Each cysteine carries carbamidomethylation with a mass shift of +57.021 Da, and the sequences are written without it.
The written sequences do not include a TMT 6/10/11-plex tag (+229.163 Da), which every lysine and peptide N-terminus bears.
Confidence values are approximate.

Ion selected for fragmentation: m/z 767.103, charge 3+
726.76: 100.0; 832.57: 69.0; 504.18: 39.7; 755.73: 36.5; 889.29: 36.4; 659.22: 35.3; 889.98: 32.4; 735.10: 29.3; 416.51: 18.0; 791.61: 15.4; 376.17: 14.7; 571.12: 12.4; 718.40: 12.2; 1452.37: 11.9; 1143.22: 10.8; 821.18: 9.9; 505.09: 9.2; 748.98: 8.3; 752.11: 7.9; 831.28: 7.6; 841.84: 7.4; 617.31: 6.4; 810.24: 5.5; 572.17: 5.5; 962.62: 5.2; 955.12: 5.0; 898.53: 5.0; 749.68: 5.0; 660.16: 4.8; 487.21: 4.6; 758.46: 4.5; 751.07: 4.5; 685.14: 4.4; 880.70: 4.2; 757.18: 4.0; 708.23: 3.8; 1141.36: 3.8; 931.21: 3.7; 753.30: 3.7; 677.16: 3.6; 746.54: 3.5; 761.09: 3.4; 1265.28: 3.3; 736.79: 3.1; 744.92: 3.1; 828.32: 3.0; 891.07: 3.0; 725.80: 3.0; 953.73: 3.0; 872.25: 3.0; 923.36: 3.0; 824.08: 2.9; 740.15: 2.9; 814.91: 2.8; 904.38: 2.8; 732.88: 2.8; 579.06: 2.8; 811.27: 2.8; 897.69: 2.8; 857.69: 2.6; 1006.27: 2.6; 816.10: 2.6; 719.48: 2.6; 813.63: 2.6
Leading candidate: TQTVPNTDGPDLLTLQK
Confidence in the match: probable, 90%
PTMs: only the fixed ones | Calculated monoisotopic mass: 2298.2837 Da | Share of listed intensity explained: 37% | Cleavages seen: 6 of 16 | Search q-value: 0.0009 | Protein's organism: Mus musculus | Observed mass: 2298.287 Da | Order not fixed by the main ion series: T1-V4, P5-L12
Marked peaks: 376.17 y1, 416.51 y5^2+, 487.21 y2-NH3, 504.18 y2, 505.09 y2 isotope, 617.31 y3, 659.22 b4, 660.16 b4 isotope, 718.40 y4, 719.48 y4 isotope, 725.80 b12-H2O^2+, 735.10 b12^2+, 791.61 b13^2+, 821.18 y13^2+, 841.84 b14^2+, 889.29 b15-H2O^2+, 898.53 b15^2+

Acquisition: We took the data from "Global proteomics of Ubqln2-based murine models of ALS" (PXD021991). The study's record names Homo sapiens and Mus musculus. Experimental condition: material: hippocampus; tmt channels: Ubqln2 knockout and wild type littermates mixed; method: TMT10-plex SPS-MS3, Orbitrap Fusion; fraction: 6. Protease for the digest: trypsin. Frag. method: CID. Fragment tolerance: 0.5 m/z.